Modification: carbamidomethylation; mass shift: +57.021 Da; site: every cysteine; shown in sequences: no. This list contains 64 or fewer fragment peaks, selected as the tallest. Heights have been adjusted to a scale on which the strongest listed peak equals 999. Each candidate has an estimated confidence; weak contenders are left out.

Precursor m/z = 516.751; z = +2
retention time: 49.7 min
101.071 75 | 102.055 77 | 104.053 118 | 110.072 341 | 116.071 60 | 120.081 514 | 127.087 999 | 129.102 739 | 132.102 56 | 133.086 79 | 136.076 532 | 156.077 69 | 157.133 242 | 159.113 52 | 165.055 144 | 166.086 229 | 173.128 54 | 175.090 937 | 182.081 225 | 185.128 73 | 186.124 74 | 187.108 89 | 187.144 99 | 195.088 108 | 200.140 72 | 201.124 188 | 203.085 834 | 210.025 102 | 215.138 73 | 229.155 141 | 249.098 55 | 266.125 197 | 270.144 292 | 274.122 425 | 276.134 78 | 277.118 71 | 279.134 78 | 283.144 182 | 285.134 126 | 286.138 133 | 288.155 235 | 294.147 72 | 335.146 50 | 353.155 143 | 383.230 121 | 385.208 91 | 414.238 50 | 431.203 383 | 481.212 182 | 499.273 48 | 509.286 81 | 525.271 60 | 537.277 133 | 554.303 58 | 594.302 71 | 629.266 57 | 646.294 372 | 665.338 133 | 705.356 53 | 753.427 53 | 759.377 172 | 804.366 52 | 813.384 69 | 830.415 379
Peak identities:
166.09  y1 +F
294.15  y2 +Q
431.20  y3 +H
646.29  y5 +SQ
759.38  y6 +I
830.42  y7 +A
203.09  b2 +AM
274.12  b3 +A
276.13  y2-H2O
277.12  y2-NH3
629.27  y5-NH3
813.38  y7-NH3
175.09  a2
157.13  int. AI-CO
173.13  int. IS-CO
185.13  int. AI
201.12  int. IS
266.13  int. QH
335.15  int. SQH-H2O
353.16  int. SQH
481.21  int. SQHQ
101.07  immonium Q
104.05  immonium M
110.07  immonium H
120.08  immonium F
Shortlist:
#1 AMAISQHQF, near certain
Mods: none | Calculated monoisotopic mass: 1031.4859 Da | Cleavages seen: 6 of 8 | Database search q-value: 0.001 | Source protein: FERM domain-containing protein 4A (FRMD4A, Q9P2Q2) | Neutral mass: 1031.487 Da | Order taken from the database: A1-M2, S5-Q6

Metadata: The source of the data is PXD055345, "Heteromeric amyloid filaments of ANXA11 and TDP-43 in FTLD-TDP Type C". Organism(s): Homo sapiens. Sample conditions: material: prefrontal cortex, sarkosyl-insoluble filament extract; clinical group: FTLD-TDP type C; extract: sarkosyl-insoluble, chymotrypsin digest; fraction: 3. Proteins were proteolysed with chymotrypsin. How were the spectra acquired? On Q Exactive Plus, using HCD.